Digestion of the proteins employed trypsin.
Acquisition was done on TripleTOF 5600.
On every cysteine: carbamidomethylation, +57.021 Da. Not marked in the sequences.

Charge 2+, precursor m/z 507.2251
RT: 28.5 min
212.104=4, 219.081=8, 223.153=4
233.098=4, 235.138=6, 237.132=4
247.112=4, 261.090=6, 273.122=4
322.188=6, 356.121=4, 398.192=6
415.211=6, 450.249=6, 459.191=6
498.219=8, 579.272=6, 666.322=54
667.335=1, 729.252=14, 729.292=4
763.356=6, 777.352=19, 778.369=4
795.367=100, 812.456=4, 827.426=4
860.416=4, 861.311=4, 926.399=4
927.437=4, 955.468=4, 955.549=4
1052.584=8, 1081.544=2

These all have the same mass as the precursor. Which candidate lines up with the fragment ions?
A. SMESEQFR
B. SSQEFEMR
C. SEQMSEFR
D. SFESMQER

Choose A, SMESEQFR.

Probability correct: 0.90
Fragment matches: y6 795.37, y5 666.32, y6-H2O 777.35, b2 219.08, p-H2O++ 498.22, y3 450.25, y2 322.19, y6++ 398.19, internal-ME 261.09, internal-ME-CO 233.10, y7 926.40